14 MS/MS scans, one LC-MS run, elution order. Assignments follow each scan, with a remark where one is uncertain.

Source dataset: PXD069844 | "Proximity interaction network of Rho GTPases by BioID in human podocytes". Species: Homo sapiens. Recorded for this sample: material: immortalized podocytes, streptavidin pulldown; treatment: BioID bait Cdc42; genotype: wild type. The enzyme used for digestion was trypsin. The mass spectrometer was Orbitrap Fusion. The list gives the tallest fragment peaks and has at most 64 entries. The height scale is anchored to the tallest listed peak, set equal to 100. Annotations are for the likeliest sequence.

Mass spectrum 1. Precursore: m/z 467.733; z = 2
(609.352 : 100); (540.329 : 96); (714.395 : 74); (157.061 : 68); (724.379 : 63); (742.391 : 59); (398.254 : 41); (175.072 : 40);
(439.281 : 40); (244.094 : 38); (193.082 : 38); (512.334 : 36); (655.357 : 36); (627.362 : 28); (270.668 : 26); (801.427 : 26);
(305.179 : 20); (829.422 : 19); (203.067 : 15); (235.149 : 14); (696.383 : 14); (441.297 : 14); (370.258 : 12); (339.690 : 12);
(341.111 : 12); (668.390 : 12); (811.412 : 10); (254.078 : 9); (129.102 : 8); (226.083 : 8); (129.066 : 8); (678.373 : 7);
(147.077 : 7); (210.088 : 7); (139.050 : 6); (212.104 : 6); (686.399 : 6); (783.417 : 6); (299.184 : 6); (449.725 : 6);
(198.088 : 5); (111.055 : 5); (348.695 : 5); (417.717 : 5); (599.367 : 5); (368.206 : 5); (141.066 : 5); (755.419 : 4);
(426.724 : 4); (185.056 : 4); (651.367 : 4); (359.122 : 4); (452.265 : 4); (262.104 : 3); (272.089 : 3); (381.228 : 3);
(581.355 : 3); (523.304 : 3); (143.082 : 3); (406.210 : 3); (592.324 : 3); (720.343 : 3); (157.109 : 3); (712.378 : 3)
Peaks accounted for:
193.082,y2+ +SS
299.184,b3+ +RAA
398.254,b4+ +V
235.149,b5++ +A
540.329,b6+ +A
270.668,b6++
627.362,b7+ +S
742.391,b8+ +S(+27.99)
829.422,b9+ +S
175.072,y2-H2O+
381.228,b4-NH3+
452.265,b5-NH3+
523.304,b6-NH3+
609.352,b7-H2O+
305.179,b7-H2O++
724.379,b8-H2O+
811.412,b9-H2O+
406.210,b9-H2O++
370.258,a4+
512.334,a6+
599.367,a7+
714.395,a8+
801.427,a9+
143.082,int AA
185.056,int SS(+27.99)-H2O
203.067,int SS(+27.99)
Top candidate: RAAVAASS(+27.99)SS
Estimated confidence: likely
Could also be: RAAVAAS(+27.99)SSS (long shot)
Neutral mass: 933.451 Da

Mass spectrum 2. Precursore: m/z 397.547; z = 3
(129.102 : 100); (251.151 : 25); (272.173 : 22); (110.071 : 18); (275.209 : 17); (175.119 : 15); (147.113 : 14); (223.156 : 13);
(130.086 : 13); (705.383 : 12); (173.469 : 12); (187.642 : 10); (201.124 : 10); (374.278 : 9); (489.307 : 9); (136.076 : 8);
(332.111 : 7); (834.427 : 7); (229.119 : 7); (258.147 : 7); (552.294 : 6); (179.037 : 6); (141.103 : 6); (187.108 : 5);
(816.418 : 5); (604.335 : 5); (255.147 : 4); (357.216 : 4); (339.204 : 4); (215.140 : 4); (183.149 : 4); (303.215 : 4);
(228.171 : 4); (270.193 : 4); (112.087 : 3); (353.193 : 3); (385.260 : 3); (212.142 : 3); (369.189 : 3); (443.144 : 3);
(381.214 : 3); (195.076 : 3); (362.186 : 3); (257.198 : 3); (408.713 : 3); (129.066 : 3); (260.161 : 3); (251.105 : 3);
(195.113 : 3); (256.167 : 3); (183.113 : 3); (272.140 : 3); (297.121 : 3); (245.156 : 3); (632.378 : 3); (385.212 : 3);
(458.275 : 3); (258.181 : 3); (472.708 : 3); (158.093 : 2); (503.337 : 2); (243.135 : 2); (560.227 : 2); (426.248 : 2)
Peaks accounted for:
147.113,y1+ +K
275.209,y2+ +K
374.278,y3+ +V
187.642,y3++
489.307,y4+ +D
245.156,y4++
604.335,y5+ +D
705.383,y6+ +T
353.193,y6++
834.427,y7+ +E
258.147,b2+ +AK(+58.01)
357.216,b3+ +V
129.102,y1-H2O+
130.086,y1-NH3+
257.198,y2-H2O+
258.181,y2-NH3+
816.418,y7-H2O+
408.713,y7-H2O++
339.204,b3-H2O+
332.111,int TDD
Top candidate: AK(+58.01)VETDDVKK
Estimated confidence: likely
Neutral mass: 1189.619 Da

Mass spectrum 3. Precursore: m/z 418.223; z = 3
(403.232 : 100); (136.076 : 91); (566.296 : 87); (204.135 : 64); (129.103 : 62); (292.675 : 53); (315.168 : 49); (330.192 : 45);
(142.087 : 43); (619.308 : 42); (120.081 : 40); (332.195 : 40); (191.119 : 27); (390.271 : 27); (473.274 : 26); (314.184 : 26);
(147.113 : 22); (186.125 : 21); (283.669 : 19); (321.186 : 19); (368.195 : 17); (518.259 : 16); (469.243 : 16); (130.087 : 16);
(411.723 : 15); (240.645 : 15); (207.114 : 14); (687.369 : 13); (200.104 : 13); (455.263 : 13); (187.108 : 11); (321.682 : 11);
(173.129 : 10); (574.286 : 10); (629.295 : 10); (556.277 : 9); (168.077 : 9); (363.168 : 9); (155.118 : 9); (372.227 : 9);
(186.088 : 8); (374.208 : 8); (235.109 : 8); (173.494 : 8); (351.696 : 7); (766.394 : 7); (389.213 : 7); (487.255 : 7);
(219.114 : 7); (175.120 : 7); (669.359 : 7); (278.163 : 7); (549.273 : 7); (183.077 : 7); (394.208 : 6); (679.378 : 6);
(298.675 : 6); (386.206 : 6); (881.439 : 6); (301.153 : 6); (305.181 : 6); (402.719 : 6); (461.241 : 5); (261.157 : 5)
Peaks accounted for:
147.113,y1+ +K
204.135,y2+ +G
332.195,y3+ +Q
403.232,y4+ +A
566.296,y5+ +Y
679.378,y6+ +L
881.439,y8+ +DS
372.227,b3+ +K(+58.01)GK
487.255,b4+ +D
574.286,b5+ +S
687.369,b6+ +L
461.241,b8++ +YA
129.103,y1-H2O+
130.087,y1-NH3+
186.125,y2-H2O+
187.108,y2-NH3+
314.184,y3-H2O+
315.168,y3-NH3+
386.206,y4-NH3+
549.273,y5-NH3+
469.243,b4-H2O+
556.277,b5-H2O+
669.359,b6-H2O+
186.088,int QG
200.104,int AQ
207.114,int YA-CO
235.109,int YA
301.153,int GKD
363.168,int YAQ
136.076,Imm-Y
Top candidate: K(+58.01)GKDSLYAQGK
Estimated confidence: toss-up
Could also be: KGK(+58.01)DSLYAQGK (long shot)
Neutral mass: 1251.647 Da

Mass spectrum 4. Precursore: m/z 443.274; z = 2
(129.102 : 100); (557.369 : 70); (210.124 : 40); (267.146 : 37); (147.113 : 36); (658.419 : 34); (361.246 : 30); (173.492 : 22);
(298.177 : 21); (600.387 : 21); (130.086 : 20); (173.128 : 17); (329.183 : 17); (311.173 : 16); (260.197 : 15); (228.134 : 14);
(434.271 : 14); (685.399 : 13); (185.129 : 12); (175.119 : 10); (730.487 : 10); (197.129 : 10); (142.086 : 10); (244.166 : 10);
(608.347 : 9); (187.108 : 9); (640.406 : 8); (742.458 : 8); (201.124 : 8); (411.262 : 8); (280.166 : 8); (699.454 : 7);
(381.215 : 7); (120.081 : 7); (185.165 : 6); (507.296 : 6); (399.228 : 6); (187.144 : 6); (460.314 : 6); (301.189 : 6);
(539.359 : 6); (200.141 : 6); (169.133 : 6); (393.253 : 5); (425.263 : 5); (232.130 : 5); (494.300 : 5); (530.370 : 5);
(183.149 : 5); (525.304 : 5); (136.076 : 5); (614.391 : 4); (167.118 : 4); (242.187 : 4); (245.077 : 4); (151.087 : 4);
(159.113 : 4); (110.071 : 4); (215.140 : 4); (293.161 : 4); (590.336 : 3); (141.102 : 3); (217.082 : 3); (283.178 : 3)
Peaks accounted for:
147.113,y1+ +K
260.197,y2+ +L
361.246,y3+ +T
460.314,y4+ +V
557.369,y5+ +P
658.419,y6+ +T
228.134,b2+ +(+27.99)-AK
329.183,b3+ +T
525.304,b5+ +PV
129.102,y1-H2O+
130.086,y1-NH3+
242.187,y2-H2O+
539.359,y5-H2O+
640.406,y6-H2O+
210.124,b2-H2O+
311.173,b3-H2O+
507.296,b5-H2O+
608.347,b6-H2O+
200.141,a2+
301.189,a3+
434.271,p-H2O++
169.133,int PV-CO
173.128,int VT-CO
187.144,int TL-CO
197.129,int PV
201.124,int VT
215.140,int TL
280.166,int TPV-H2O
298.177,int TPV
399.228,int TPVT
411.262,int PVTL
Top candidate: (+27.99)-AKTPVTLK
Estimated confidence: very likely
Formula: C40H72N10O12 | Neutral mass: 884.533 Da | Order taken from the database: A1-K2

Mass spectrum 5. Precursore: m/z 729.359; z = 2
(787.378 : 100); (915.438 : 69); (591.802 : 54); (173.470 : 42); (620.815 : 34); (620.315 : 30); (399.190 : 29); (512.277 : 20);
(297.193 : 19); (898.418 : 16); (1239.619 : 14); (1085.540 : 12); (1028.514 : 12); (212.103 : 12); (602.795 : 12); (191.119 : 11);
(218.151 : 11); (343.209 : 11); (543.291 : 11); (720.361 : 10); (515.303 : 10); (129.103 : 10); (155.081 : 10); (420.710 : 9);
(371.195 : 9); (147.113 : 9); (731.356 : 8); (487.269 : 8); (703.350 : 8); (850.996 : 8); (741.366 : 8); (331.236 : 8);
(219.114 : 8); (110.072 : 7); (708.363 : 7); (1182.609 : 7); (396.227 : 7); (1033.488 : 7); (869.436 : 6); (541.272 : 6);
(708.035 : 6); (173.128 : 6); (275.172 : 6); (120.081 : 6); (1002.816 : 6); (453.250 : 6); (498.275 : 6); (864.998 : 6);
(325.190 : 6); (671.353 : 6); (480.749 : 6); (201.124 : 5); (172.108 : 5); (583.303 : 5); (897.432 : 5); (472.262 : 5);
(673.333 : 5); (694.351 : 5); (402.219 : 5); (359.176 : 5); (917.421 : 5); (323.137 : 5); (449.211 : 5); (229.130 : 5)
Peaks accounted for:
343.209,y3+ +PAR
487.269,y5+ +GS
673.333,y7+ +S(+27.99)A
787.378,y9+ +GG
915.438,y10+ +Q
1028.514,y11+ +L
1085.540,y12+ +G
1182.609,y13+ +P
591.802,y13++
1239.619,y14+ +G
620.315,y14++
219.114,b2+ +AF
543.291,b6+
671.353,b7+ +Q
229.130,y2-NH3+
541.272,y6-NH3+
897.432,y10-H2O+
898.418,y10-NH3+
449.211,y10-H2O++
191.119,a2+
515.303,a6+
720.361,p-H2O++
155.081,int GP
212.103,int GPG
325.190,int GPGL
359.176,int FGPG
396.227,int PGLQ
453.250,int PGLQG
120.081,Imm-F
620.815,y14++ isotope
Top candidate: AFGPGLQGGS(+27.99)AGSPAR
Estimated confidence: likely
Could also be: AFGPGLQGGSAGS(+27.99)PAR (long shot)
Neutral mass: 1456.703 Da

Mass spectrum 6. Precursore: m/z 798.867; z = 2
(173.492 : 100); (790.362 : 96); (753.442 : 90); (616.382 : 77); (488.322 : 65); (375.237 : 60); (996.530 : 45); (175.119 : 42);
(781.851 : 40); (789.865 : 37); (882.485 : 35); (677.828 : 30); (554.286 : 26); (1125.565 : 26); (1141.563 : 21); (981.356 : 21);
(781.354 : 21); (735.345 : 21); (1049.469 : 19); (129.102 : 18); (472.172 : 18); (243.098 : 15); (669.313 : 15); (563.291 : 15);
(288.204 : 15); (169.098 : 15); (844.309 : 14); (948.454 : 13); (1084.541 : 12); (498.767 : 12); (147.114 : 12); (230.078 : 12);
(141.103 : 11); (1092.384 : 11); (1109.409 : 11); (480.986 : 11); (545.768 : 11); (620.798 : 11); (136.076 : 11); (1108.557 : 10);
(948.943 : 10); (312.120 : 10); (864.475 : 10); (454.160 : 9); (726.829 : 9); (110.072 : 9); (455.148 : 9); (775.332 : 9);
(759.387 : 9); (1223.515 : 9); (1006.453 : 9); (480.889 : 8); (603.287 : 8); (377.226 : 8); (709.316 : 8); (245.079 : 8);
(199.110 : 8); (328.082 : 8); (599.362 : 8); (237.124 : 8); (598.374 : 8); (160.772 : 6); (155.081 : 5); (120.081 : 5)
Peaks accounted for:
175.119,y1+ +R
288.204,y2+ +L
375.237,y3+ +S
488.322,y4+ +L
616.382,y5+ +Q
753.442,y6+ +H
377.226,y6++
882.485,y7+ +E
996.530,y8+ +N
498.767,y8++
1125.565,y9+ +E
563.291,y9++
620.798,y10++ +D
677.828,y11++ +N
735.345,y12++ +D
243.098,b2+ +(+27.99)-VD
472.172,b4+ +ND
844.309,b7+ +ENE
981.356,b8+ +H
1109.409,b9+ +Q
598.374,y5-H2O+
599.362,y5-NH3+
864.475,y7-H2O+
1108.557,y9-NH3+
554.286,y9-H2O++
669.313,y11-NH3++
726.829,y12-NH3++
454.160,b4-H2O+
455.148,b4-NH3+
1092.384,b9-NH3+
789.865,p-H2O++
790.362,p-NH3++
230.078,int DN
245.079,int DE
110.072,Imm-H
Top candidate: (+27.99)-VDNDENEHQLSLR
Estimated confidence: very likely
Formula: C64H101N21O27 | Neutral mass: 1595.719 Da | Order taken from the database: none

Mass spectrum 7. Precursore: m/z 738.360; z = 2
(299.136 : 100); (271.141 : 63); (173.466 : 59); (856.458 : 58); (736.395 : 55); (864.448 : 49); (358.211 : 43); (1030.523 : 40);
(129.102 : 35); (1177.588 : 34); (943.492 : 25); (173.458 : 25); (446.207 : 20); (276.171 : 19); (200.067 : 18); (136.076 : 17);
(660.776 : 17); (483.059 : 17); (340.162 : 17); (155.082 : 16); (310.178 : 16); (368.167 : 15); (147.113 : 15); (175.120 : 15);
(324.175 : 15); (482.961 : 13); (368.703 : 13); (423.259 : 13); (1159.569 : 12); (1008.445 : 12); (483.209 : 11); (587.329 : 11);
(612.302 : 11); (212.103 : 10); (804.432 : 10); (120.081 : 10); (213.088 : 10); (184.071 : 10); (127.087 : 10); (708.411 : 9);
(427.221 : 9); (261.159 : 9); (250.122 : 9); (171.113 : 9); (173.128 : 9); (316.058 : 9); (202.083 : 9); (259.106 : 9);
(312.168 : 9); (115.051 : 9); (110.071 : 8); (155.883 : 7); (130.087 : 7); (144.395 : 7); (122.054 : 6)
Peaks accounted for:
147.113,y1+ +K
261.159,y2+ +N
358.211,y3+ +P
856.458,y9+
943.492,y10+ +S
1030.523,y11+ +S
1177.588,y12+ +F
200.067,b2+ +(+27.99)-GN
299.136,b3+ +V
446.207,b4+ +F
129.102,y1-H2O+
130.087,y1-NH3+
1159.569,y12-H2O+
271.141,a3+
212.103,int PN
120.081,Imm-F
Top candidate: (+27.99)-GNVFSSPTAAGTPNK
Estimated confidence: very likely
Formula: C63H98N18O23 | Neutral mass: 1474.705 Da | Order taken from the database: G1-N2, P7-T12

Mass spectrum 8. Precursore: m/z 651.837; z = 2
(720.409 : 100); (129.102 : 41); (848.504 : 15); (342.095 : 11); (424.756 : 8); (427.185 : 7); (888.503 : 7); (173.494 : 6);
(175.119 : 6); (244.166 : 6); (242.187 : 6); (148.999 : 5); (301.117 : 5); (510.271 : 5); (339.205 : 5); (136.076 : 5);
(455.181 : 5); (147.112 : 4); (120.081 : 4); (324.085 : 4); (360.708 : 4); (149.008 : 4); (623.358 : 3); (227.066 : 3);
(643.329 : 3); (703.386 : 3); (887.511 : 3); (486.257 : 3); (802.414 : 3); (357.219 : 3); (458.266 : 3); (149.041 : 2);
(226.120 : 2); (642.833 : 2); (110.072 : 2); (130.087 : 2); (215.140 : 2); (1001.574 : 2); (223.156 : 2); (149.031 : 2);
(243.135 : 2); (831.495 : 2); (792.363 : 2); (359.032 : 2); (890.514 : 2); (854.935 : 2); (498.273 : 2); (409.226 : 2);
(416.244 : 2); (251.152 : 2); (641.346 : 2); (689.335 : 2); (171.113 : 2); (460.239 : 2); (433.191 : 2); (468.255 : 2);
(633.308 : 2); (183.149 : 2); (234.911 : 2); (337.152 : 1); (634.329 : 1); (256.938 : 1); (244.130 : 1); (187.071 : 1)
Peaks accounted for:
175.119,y1+ +R
409.226,y3+ +SF
510.271,y4+ +T
623.358,y5+ +L
720.409,y6+ +P
360.708,y6++
848.504,y7+ +K
424.756,y7++
227.066,b2+ +EN(-17.03)
342.095,b3+ +D
455.181,b4+ +I
703.386,y6-NH3+
416.244,y7-NH3++
324.085,b3-H2O+
427.185,a4+
642.833,p-H2O++
643.329,p-NH3++
215.140,int LT
242.187,int IK
357.219,int DIK
120.081,Imm-F
Top candidate: EN(-17.03)DIKPLTSFR
Estimated confidence: likely
Neutral mass: 1301.659 Da

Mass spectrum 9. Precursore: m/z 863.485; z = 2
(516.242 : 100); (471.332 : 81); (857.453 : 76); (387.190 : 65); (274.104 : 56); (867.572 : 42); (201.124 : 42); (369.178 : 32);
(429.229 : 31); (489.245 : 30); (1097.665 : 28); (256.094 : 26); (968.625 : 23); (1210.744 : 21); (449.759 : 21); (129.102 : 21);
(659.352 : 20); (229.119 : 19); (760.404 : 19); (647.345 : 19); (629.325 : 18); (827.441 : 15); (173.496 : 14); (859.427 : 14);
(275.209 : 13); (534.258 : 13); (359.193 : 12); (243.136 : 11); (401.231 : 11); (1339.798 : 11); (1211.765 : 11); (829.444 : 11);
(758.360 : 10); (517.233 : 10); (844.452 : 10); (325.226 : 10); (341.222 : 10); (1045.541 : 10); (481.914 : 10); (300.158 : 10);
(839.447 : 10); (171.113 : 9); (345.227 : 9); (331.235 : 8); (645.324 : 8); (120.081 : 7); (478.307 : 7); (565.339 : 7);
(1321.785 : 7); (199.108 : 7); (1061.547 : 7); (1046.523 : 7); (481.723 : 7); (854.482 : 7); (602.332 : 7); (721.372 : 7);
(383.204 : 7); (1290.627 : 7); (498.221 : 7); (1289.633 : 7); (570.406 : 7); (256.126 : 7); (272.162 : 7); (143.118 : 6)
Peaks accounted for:
275.209,y2+ +KK
471.332,y4+ +PV
570.406,y5+ +V
867.572,y8+ +PSL
968.625,y9+ +T
1097.665,y10+ +E
1210.744,y11+ +L
1339.798,y12+ +E
274.104,b3+ +(+27.99)-STG
387.190,b4+ +L
516.242,b5+ +E
629.325,b6+ +L
758.360,b7+ +E
129.102,y1-H2O+
1321.785,y12-H2O+
256.094,b3-H2O+
369.178,b4-H2O+
498.221,b5-H2O+
359.193,a4+
854.482,p-H2O++
272.162,int TGL
300.158,int GLE
325.226,int PVK
Top candidate: (+27.99)-STGLELETPSLVPVKK
Estimated confidence: very likely
Formula: C77H132N18O26 | Neutral mass: 1724.955 Da | Order taken from the database: S1-G3, P9-L11, P13-V14

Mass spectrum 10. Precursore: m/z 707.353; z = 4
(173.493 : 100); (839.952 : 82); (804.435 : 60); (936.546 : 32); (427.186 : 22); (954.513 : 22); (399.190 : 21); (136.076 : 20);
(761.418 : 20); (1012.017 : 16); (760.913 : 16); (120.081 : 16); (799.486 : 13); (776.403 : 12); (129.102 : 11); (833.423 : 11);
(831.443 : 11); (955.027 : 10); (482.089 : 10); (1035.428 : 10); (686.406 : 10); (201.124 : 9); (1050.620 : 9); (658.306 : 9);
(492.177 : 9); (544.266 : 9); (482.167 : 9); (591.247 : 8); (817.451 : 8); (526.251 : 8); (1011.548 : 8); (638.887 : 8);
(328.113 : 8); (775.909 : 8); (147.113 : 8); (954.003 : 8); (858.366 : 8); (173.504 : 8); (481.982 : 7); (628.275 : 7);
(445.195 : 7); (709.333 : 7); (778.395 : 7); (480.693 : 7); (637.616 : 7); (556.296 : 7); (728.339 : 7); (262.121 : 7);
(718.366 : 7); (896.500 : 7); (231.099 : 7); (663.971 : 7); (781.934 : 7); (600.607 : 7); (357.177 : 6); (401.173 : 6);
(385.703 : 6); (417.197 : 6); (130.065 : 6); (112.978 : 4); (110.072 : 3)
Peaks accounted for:
147.113,y1+ +K
686.406,y6+
799.486,y7+ +L
936.546,y8+ +H
638.887,y11++ +NLL
760.913,y13++ +S(+27.99)E
804.435,y14++ +S
839.952,y15++ +A
896.500,y16++ +I
954.003,y17++ +D
231.099,b2+ +ET
445.195,b4+ +DV
544.266,b5+ +V
658.306,b6+ +N
1035.428,b9+ +FDD
129.102,y1-H2O+
831.443,y15-NH3++
328.113,b3-H2O+
427.186,b4-H2O+
526.251,b5-H2O+
262.121,int NF
357.177,int ENL
492.177,int NFDD
110.072,Imm-H
120.081,Imm-F
761.418,y13++ isotope
Top candidate: ETDVVNFDDIASS(+27.99)ENLLHLTANRPK
Estimated confidence: likely
Neutral mass: 2825.383 Da

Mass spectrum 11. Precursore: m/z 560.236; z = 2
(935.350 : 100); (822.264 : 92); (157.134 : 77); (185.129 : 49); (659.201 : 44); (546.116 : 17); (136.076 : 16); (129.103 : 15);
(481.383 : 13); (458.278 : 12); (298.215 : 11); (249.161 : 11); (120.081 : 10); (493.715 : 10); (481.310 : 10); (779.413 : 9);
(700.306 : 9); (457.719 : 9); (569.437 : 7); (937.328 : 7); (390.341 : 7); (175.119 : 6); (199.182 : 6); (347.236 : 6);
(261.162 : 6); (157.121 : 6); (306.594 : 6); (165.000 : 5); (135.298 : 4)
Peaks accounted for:
546.116,y5+
659.201,y6+ +L
822.264,y7+ +Y
935.350,y8+ +L
185.129,b2+ +AL
298.215,b3+ +L
157.134,a2+
136.076,Imm-Y
Top candidate: ALLYLC(+58.01)GGDD, carrying a sodium ion in place of a proton (+21.982 Da) at an undetermined site
Estimated confidence: toss-up
Neutral mass: 1118.457 Da

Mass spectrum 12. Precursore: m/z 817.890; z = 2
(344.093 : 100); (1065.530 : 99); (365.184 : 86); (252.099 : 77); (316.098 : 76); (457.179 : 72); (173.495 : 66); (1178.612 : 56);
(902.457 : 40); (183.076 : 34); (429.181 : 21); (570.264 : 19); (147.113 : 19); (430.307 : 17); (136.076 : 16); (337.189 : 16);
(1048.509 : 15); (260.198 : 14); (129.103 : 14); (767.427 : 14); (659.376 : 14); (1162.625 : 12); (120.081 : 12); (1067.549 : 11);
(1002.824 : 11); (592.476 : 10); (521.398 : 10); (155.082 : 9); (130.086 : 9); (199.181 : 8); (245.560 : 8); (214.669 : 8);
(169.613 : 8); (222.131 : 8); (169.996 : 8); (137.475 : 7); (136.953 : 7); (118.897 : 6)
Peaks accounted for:
147.113,y1+ +K
260.198,y2+ +I
430.307,y4+ +GI
659.376,y6+ +DN
902.457,y8+ +NE
1065.530,y9+ +Y
1178.612,y10+ +I
183.076,b2+ +(+27.99)-GP
344.093,b3+ +C(+58.01)
457.179,b4+ +I
570.264,b5+ +I
129.103,y1-H2O+
130.086,y1-NH3+
1048.509,y9-NH3+
155.082,a2+
316.098,a3+
429.181,a4+
136.076,Imm-Y
Top candidate: (+27.99)-GPC(+58.01)IIYNEDNGIIK
Estimated confidence: very likely
Formula: C71H111N17O25S | Neutral mass: 1633.765 Da | Order taken from the database: G1-P2, N7-E8, D9-N10, G11-I12

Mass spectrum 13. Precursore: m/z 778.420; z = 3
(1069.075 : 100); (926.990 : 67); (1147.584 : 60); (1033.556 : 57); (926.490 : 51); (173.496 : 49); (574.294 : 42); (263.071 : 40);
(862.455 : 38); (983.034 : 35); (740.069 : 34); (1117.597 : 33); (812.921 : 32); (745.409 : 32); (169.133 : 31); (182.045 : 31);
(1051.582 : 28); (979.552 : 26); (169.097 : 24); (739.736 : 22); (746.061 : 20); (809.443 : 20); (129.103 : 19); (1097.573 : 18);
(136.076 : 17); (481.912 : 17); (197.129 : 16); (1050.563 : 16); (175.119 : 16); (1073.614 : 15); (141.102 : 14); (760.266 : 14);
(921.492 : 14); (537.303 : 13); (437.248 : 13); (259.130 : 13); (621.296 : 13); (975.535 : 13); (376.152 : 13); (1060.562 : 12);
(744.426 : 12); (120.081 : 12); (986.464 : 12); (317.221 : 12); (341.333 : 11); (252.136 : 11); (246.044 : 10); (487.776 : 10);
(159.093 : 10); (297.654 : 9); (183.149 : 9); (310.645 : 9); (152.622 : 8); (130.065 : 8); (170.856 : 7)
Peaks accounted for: none made
Top candidate: no confident match
Neutral mass: 2332.238 Da

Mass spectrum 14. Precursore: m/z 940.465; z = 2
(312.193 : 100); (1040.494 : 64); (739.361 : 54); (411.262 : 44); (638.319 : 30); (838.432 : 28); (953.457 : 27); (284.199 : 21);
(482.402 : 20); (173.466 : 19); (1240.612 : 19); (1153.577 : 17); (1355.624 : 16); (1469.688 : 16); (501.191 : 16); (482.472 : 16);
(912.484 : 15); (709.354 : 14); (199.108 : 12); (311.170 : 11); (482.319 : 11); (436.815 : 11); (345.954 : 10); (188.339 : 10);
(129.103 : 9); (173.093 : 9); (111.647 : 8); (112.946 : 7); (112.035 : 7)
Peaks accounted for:
638.319,y6+
739.361,y7+ +T
838.432,y8+ +V
953.457,y9+ +D
1040.494,y10+ +S
1153.577,y11+ +L
1240.612,y12+ +S
1355.624,y13+ +D
1469.688,y14+ +N
199.108,b2+ +(+27.99)-VA
312.193,b3+ +L
411.262,b4+ +V
709.354,b7-H2O+
284.199,a3+
Top candidate: (+27.99)-VALVNDSLSDVTSTTSSR
Estimated confidence: very likely
Formula: C76H130N22O33 | Neutral mass: 1878.915 Da | Order taken from the database: V1-A2, S13-R18